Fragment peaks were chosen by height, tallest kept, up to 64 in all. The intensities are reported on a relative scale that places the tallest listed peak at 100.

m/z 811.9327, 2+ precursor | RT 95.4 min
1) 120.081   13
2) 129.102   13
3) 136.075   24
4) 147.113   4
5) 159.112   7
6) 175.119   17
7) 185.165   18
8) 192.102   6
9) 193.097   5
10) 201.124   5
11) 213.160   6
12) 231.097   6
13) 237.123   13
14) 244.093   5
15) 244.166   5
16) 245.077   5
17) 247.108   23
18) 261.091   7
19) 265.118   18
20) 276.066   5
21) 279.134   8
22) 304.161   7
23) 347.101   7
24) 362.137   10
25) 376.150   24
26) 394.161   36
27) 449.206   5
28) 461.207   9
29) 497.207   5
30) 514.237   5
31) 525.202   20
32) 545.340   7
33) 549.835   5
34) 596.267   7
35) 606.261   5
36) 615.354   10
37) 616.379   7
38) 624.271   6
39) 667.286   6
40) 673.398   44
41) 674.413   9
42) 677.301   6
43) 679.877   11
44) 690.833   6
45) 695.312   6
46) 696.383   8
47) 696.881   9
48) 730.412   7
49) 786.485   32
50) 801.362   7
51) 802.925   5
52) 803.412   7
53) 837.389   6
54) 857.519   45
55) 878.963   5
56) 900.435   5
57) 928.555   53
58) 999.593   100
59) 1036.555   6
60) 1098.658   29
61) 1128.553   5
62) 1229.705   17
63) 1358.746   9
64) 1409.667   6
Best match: YTEMVAAAIGALKER
Confidence: confident, 99%
Calculated monoisotopic mass: 1621.8498 Da | Error: +0.7 ppm | Intensity explained: 75% | Bonds covered: 12 of 14 | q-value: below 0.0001 | Precursor neutral mass: 1621.851 Da | Order not shown by the fragments: Y1-T2, L12-K13
Matched peaks: 136.075: Imm-Y | 175.119: y(1) | 231.097: int. TE | 237.123: a(2) | 247.108: b(2)-H2O | 261.091: int. EM | 265.118: b(2) | 304.161: y(2) | 362.137: int. TEM | 376.150: b(3)-H2O | 394.161: b(3) | 461.207: int. TEMV | 497.207: a(4) | 525.202: b(4) | 545.340: y(4) | 549.835: y(11) 2+ | 606.261: b(5)-H2O | 615.354: y(12) 2+ | 616.379: y(5) | 624.271: b(5) | 673.398: y(6) | 677.301: b(6)-H2O | 679.877: y(13) 2+ | 695.312: b(6) | 786.485: y(7) | 802.925: prec-H2O 2+ | 803.412: prec-NH3 2+ | 837.389: b(8) | 857.519: y(8) | 928.555: y(9) | 999.593: y(10) | 1098.658: y(11) | 1229.705: y(12) | 1358.746: y(13)

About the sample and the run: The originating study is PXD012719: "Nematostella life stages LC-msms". Source species: Nematostella vectensis. The proteins underwent trypsin digestion. MS/MS on Q Exactive, fragmentation by HCD.